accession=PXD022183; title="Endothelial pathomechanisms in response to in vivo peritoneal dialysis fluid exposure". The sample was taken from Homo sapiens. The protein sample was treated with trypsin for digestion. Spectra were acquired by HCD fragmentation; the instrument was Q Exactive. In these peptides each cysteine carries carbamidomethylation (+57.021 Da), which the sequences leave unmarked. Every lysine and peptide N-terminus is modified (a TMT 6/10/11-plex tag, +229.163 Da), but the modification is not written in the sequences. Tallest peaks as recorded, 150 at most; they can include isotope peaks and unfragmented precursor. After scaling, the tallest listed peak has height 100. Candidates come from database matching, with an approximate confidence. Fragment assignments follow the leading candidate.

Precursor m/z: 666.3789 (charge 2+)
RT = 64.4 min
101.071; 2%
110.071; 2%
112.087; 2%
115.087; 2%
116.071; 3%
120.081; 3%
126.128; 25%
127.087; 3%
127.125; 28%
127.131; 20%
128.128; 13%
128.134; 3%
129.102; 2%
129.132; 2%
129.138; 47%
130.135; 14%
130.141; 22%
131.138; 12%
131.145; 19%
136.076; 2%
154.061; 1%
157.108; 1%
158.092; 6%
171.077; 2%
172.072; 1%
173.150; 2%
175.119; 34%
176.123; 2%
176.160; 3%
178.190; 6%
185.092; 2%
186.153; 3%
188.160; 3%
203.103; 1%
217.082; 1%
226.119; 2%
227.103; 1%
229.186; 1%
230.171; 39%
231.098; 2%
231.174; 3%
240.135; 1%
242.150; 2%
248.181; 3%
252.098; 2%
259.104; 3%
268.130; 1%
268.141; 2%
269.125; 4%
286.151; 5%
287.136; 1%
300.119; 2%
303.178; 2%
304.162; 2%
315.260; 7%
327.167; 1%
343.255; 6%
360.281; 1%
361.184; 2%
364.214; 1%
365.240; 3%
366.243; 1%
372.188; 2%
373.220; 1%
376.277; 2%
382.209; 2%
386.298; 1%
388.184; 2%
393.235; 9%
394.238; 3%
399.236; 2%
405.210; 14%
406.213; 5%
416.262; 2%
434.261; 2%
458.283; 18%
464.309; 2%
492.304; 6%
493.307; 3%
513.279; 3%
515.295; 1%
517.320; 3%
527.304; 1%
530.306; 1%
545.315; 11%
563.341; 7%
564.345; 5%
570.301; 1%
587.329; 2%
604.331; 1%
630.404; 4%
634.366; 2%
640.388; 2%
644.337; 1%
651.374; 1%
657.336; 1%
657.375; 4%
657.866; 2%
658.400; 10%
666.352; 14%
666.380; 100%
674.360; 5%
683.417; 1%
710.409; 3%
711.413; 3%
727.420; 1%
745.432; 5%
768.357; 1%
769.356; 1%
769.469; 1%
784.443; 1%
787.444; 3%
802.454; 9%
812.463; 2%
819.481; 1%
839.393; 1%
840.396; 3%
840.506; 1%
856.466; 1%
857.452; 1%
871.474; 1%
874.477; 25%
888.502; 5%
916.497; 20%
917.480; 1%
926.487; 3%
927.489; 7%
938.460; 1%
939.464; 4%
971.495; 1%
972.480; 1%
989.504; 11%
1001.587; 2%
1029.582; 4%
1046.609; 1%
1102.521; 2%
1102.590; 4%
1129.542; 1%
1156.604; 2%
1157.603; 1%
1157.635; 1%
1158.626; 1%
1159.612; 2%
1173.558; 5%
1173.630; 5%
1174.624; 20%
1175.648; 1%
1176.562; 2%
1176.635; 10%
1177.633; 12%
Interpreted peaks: y1+ = 175.119, y2+ = 303.178, y3+ = 416.262, y4+ = 530.306, y5+ = 587.329, y6+ = 674.360, y7+ = 787.444, y8+ = 874.477, y9+ = 989.504, b1+ = 343.255, b2+ = 458.283, b3+ = 545.315, b4+ = 658.400, b5+ = 745.432, b6+ = 802.454, b7+ = 916.497, b8+ = 1029.582, b9+ = 1157.635, y1-H2O+ = 157.108, y1-NH3+ = 158.092, y2-NH3+ = 286.151, y3-NH3+ = 399.236, y4-NH3+ = 513.279, y5-NH3+ = 570.301, y6-NH3+ = 657.336, y8-H2O+ = 856.466, y8-NH3+ = 857.452, y9-H2O+ = 971.495, y9-NH3+ = 972.480, b3-H2O+ = 527.304, b4-H2O+ = 640.388, b5-H2O+ = 727.420, b6-H2O+ = 784.443, a1+ = 315.260, a3+ = 517.320, a4+ = 630.404, a7+ = 888.502, a8+ = 1001.587, prec-H2O++ = 657.375, prec-NH3++ = 657.866, prec++ = 666.380, int. GN = 172.072, int. LQ = 242.150, int. SGN = 259.104, int. ISGN = 372.188, immonium Q = 101.071, immonium R-NH3 = 112.087, whole tag = 230.171, reporter = 126.128, reporter = 127.125, reporter = 127.131, reporter = 128.128, reporter = 128.134, reporter = 129.132, reporter = 129.138, reporter = 130.135, reporter = 130.141, reporter = 131.138, reporter = 131.145, y1+ iso1 = 176.123, whole tag iso1 = 231.174
Best hit: LDSISGNLQR
Estimated probability: 99%
Mods: only the fixed ones
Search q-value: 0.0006
Protein match: EMILIN-2 (EMILIN2, Q9BXX0)
Location: 716-725
Measured neutral mass: 1330.743 Da